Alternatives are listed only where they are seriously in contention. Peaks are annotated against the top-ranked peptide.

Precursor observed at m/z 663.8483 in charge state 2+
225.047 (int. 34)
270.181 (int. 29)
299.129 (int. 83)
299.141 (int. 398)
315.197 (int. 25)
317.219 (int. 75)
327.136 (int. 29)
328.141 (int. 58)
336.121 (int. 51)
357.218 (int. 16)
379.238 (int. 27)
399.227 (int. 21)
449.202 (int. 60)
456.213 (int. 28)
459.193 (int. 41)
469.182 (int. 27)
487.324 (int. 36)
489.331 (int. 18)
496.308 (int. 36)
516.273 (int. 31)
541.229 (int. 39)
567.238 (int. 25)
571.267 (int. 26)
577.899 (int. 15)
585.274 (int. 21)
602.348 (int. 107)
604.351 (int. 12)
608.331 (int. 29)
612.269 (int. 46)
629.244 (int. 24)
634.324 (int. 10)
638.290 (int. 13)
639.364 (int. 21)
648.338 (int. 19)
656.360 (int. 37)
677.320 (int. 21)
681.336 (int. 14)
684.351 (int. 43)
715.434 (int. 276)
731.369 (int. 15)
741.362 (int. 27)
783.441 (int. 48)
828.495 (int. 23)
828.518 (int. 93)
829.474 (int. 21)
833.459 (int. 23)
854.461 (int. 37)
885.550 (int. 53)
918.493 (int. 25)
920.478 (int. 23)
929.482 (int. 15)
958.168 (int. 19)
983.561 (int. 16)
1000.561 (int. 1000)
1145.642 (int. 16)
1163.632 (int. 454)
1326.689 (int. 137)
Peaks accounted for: y3 (317.22), y5 (487.32), y6 (602.35), y7 (715.43), y8 (828.52), y9 (885.55), y10 (1000.56), y11 (1163.63), b2 (327.14), b5 (612.27), a2 (299.14), precursor (1326.69), int. GLV (270.18), int. YN[Deamidated]G (336.12), int. N[Deamidated]GLI (399.23), int. YN[Deamidated]GL (449.20)
Best match: YYN[Deamidated]GLIDGLVAK [high, 99%]
Modifications: deamidation on N3
Precursor mass error: -3.5 ppm
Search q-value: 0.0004
Observed mass: 1325.682 Da
Order taken from the database: G8-L9, V10-K12

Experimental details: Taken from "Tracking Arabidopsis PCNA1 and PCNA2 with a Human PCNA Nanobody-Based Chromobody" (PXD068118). The origin of the sample is Arabidopsis thaliana. Conditions of this sample: material: flower buds; genotype: pPCNA1-PCNA1-TagRFP expressing; treatment: pull-down with RFP-Trap; extract: formaldehyde cross-linked RFP-Trap immunoprecipitate. Digestion was done with trypsin. The instrument used was timsTOF Pro 2.